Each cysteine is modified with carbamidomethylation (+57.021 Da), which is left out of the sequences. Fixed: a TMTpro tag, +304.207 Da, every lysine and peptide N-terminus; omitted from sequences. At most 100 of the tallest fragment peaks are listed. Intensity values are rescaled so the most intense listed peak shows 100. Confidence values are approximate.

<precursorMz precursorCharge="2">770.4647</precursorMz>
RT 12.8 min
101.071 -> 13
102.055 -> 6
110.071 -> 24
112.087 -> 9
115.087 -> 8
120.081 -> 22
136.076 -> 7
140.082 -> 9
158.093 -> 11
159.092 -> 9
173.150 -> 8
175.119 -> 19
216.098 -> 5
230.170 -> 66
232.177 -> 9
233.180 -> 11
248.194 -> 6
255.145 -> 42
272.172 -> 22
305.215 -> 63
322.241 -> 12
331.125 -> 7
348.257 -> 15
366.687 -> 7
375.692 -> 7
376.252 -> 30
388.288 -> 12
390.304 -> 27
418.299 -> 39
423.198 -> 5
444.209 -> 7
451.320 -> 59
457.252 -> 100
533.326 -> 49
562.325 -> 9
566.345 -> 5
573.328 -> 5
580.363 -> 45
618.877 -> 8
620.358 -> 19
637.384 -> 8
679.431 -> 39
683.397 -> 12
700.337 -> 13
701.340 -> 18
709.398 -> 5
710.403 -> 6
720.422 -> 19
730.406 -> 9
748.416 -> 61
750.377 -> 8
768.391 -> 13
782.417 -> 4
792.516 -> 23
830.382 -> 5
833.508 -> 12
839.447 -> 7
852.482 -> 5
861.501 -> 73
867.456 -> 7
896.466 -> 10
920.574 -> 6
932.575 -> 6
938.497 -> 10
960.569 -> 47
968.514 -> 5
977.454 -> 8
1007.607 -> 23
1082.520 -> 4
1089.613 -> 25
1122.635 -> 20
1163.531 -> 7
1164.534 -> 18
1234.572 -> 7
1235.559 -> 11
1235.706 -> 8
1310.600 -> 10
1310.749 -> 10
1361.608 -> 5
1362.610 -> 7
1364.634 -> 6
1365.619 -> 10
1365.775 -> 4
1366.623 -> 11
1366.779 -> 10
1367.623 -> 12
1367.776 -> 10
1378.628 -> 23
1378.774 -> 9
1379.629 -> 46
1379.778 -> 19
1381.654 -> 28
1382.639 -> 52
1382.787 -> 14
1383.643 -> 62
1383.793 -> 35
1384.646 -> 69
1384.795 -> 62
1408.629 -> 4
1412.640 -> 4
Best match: IDSQLVEK [99%]
Modified residues: only the fixed ones
Precursor error: -1.1 ppm
Bonds covered: 7 of 7
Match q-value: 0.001
Source protein: Transcobalamin-2 (Tcn2, O88968)
Location: 26-33
Precursor neutral mass: 1538.915 Da
Order not fixed by the main ion series: none
Peak assignments: y(1) +K (451.320), y(2) +E (580.363), y(3) +V (679.431), y(4) +L (792.516), y(5) +Q (920.574), y(6) +S (1007.607), y(7) +D (1122.635), b(1) +I (418.299), b(2) +D (533.326), b(3) +S (620.358), b(4) +Q (748.416), b(5) +L (861.501), b(6) +V (960.569), b(7) +E (1089.613), b(4)-H2O (730.406), a(1) (390.304), a(4) (720.422), a(5) (833.508), a(6) (932.575), internal DSQ (331.125), internal DSQL (444.209), imm Q (101.071), imm E (102.055), intact tag (305.215)

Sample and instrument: Sample organism: Mus musculus. The sample: material: hematopoietic progenitor cells; extract: total proteome; mixed genotypes: Csnk1a1 wild type, heterozygous floxed, haploinsufficient, E98V mutant; fraction: 28. Proteolysis was carried out with trypsin. Mass spectrometer Orbitrap Exploris 480, fragmentation HCD.